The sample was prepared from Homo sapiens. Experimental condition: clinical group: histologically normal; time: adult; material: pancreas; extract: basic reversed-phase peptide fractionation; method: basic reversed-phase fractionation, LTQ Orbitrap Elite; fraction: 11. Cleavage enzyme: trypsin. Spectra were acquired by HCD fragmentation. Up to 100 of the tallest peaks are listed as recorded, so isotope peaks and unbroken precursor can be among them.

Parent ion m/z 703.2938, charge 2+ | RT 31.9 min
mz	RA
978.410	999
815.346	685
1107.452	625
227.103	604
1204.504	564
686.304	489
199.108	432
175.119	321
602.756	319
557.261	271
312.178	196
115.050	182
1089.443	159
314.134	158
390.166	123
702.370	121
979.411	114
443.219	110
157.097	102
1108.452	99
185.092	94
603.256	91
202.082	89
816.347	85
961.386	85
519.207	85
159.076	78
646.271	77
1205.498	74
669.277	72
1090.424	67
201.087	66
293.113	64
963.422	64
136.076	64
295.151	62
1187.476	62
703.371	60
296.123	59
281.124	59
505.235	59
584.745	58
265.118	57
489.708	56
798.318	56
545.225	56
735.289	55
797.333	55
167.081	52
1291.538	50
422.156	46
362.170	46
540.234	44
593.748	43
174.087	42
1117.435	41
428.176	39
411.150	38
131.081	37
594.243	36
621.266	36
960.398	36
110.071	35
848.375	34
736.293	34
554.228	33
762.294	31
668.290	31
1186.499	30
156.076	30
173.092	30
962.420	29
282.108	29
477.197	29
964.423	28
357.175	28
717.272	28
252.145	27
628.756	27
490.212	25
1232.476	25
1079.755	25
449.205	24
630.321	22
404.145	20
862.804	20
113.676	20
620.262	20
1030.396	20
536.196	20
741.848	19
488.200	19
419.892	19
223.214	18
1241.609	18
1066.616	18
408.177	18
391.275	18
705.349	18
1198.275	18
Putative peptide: (carb)-ASPEYEENMHR, probability 99%
Elemental formula: C57H84N18O22S
Calculated mass: 1404.5728 Da
Precursor error: +0.2 ppm
Explained intensity: 86%
Bond coverage: 10 of 10
From protein: Endoplasmic reticulum resident protein 27 (ERP27, Q96DN0)
Residues: 171-181
Protein's organism: Homo sapiens
Observed mass: 1404.573 Da
Assigned peaks: [(110.071, "imm(H)"), (115.050, "b1"), (136.076, "imm(Y)"), (157.097, "internal-SP-CO"), (167.081, "internal-SP-H2O"), (174.087, "a2"), (175.119, "y1"), (185.092, "internal-SP"), (199.108, "internal-PE-CO"), (202.082, "b2"), (227.103, "internal-PE"), (265.118, "internal-EY-CO"), (281.124, "b3-H2O"), (293.113, "internal-EY"), (295.151, "y2-NH3"), (296.123, "internal-SPE-H2O"), (312.178, "y2"), (314.134, "internal-SPE"), (390.166, "internal-PEY"), (404.145, "internal-EYE-H2O"), (408.177, "y6^2"), (422.156, "internal-EYE"), (428.176, "b4"), (443.219, "y3"), (477.197, "internal-SPEY"), (489.708, "y7^2"), (490.212, "y7^2 M+1"), (519.207, "internal-PEYE"), (536.196, "internal-YEEN"), (540.234, "y4-NH3"), (545.225, "y8-H2O^2"), (554.228, "y8^2"), (557.261, "y4"), (593.748, "y9-H2O^2"), (602.756, "y9^2"), (603.256, "y9^2 M+1"), (646.271, "y10^2"), (668.290, "y5-H2O"), (669.277, "y5-NH3"), (686.304, "y5"), (762.294, "internal-PEYEEN"), (797.333, "y6-H2O"), (798.318, "y6-NH3"), (815.346, "y6"), (816.347, "y6 M+1"), (960.398, "y7-H2O"), (961.386, "y7-NH3"), (978.410, "y7"), (979.411, "y7 M+1"), (1089.443, "y8-H2O"), (1090.424, "y8-NH3"), (1107.452, "y8"), (1108.452, "y8 M+1"), (1186.499, "y9-H2O"), (1187.476, "y9-NH3"), (1204.504, "y9"), (1205.498, "y9 M+1"), (1291.538, "y10")]